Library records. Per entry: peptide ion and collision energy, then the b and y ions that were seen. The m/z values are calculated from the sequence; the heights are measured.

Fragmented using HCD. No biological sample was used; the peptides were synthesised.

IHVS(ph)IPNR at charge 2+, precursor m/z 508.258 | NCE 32
175.119|35 "y1",
251.150|100 "b2",
350.219|26 "b3",
386.215|43 "y3",
451.716|94 "y7 2+",
499.299|13 "y4",
666.297|12 "y5",
765.365|4 "y6",
841.397|4 "b7"

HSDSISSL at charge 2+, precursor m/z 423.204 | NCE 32
110.071|67 "imm H",
132.102|84 "y1",
219.134|69 "y2",
225.098|53 "b2",
306.166|2 "y3",
314.140|1 "b6 2+",
340.125|30 "b3",
427.157|100 "b4",
540.241|23 "b5",
627.273|16 "b6",
714.305|7 "b7"

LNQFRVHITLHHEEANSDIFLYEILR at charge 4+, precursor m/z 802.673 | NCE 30
175.119|12 "y1",
228.134|2 "b2",
288.203|4 "y2",
347.200|4 "y5 2+",
401.287|13 "y3",
403.742|1 "y6 2+",
448.248|8 "b7 2+",
504.791|3 "b8 2+",
530.330|29 "y4",
542.627|2 "b13 3+",
555.314|1 "b9 2+",
585.641|4 "b14 3+",
609.320|5 "b15 3+",
647.334|11 "b16 3+",
676.345|5 "b17 3+",
680.386|5 "b11 2+",
693.393|97 "y5",
714.687|82 "b18 3+",
748.915|4 "b12 2+",
752.382|5 "b19 3+",
758.431|1 "b6",
801.405|3 "b20 3+",
806.477|54 "y6",
813.437|9 "b13 2+",
877.958|11 "b14 2+",
895.490|5 "b7",
913.476|8 "b15 2+",
953.545|57 "y7",
970.498|7 "b16 2+",
1008.574|5 "b8",
1014.014|3 "b17 2+",
1066.630|8 "y8",
1071.527|100 "b18 2+",
1128.069|30 "b19 2+",
1181.656|3 "y9",
1201.604|14 "b20 2+",
1222.705|4 "b10",
1258.146|2 "b21 2+",
1268.688|1 "y10",
1359.764|4 "b11"

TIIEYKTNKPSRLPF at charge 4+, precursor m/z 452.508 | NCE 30
166.086|31 "y1",
215.139|62 "b2",
263.139|17 "y2",
358.708|39 "y6 2+",
376.223|3 "y3",
422.756|3 "y7 2+",
450.922|14 "y11 3+",
479.777|2 "y8 2+",
482.261|3 "b8 2+",
493.937|8 "y12 3+",
530.301|19 "y9 2+",
531.631|75 "y13 3+",
569.326|11 "y14 3+",
594.348|30 "y10 2+",
619.356|12 "y5",
675.880|82 "y11 2+",
716.409|100 "y6",
740.401|92 "y12 2+",
796.943|16 "y13 2+",
844.504|5 "y7",
958.547|3 "y8",
1059.595|9 "y9"

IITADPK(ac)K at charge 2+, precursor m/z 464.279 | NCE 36
147.113|6 "y1",
227.175|12 "b2",
317.218|16 "y2",
414.271|100 "y3",
529.298|9 "y4",
600.335|7 "y5",
701.383|36 "y6",
814.467|6 "y7"

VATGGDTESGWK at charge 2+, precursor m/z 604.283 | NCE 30
147.113|23 "y1",
171.113|65 "b2",
272.160|9 "b3",
333.192|6 "y2",
390.214|10 "y3",
468.707|4 "y9 2+",
477.246|25 "y4",
501.230|2 "b6",
519.230|28 "y10 2+",
554.749|2 "y11 2+",
606.288|9 "y5",
707.336|25 "y6",
822.363|14 "y7",
879.384|41 "y8",
936.406|84 "y9",
1037.453|100 "y10",
1108.491|24 "y11"

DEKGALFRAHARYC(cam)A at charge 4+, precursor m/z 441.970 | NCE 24
245.077|14 "b2",
375.865|29 "b10 3+",
422.217|14 "y10 3+",
451.578|14 "b12 3+",
464.903|43 "y12 3+",
501.230|14 "b5",
507.602|100 "y13 3+",
559.276|71 "b14 3+",
576.280|57 "y9 2+",
632.822|14 "y10 2+",
640.287|29 "y5",
696.851|29 "y12 2+"

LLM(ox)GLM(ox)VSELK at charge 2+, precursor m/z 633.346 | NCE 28
147.113|10 "y1",
227.175|30 "b2",
260.197|13 "y2",
374.211|17 "b3",
389.239|5 "y3",
431.232|6 "b4",
476.271|16 "y4",
520.262|100 "y9 2+",
544.316|5 "b5",
575.340|11 "y5",
576.804|42 "y10 2+",
691.352|3 "b6",
722.375|22 "y6",
790.420|3 "b7",
835.459|9 "y7",
877.452|2 "b8",
892.481|73 "y8",
1006.495|3 "b9",
1039.516|75 "y9",
1119.579|3 "b10",
1152.600|4 "y10"

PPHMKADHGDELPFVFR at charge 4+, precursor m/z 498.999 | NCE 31
175.119|17 "y1",
195.113|6 "b2",
322.187|23 "y2",
332.172|3 "b3",
333.192|56 "y5 2+",
362.831|10 "b10 3+",
405.845|15 "b11 3+",
421.256|71 "y3",
443.540|3 "b12 3+",
457.719|7 "b8 2+",
486.229|4 "b9 2+",
543.743|32 "b10 2+",
568.324|76 "y4",
608.264|100 "b11 2+",
664.806|65 "b12 2+",
665.377|74 "y5",
713.333|1 "b13 2+",
777.371|3 "b7",
786.867|2 "b14 2+",
914.430|2 "b8"